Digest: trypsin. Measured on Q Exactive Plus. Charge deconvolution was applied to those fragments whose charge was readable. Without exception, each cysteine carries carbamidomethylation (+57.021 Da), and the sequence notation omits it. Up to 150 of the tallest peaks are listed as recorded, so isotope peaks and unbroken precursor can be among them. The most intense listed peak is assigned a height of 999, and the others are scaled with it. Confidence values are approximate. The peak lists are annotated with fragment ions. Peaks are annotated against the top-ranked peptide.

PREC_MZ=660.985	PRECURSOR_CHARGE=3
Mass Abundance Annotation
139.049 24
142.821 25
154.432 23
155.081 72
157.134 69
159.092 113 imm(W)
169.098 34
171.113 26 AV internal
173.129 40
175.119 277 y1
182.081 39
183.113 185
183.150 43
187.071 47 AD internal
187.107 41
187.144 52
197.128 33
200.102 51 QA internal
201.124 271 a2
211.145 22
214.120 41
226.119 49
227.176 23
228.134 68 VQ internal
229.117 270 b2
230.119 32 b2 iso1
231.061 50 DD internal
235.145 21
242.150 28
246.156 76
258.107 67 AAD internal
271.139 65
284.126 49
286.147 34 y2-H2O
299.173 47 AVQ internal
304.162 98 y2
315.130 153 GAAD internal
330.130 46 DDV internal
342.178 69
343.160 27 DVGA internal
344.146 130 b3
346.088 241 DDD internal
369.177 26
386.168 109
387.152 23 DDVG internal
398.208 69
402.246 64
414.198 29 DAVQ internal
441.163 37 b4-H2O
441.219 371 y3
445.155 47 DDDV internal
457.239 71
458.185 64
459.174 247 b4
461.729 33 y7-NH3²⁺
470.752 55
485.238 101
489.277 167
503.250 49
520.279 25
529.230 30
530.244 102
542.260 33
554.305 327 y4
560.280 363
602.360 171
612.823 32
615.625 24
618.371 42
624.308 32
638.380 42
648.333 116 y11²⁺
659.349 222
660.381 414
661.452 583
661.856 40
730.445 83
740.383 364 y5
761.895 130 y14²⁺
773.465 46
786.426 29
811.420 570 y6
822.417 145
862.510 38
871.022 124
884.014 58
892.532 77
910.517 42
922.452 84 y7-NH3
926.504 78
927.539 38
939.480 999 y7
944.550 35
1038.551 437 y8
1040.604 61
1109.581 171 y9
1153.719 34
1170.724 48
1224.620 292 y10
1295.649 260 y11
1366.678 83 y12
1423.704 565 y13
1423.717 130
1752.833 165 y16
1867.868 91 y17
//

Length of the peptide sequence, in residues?
Number of residues: 18.

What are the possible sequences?
LDDDVGAADAVQAWLHER
Conf.: 99%
Also possible: -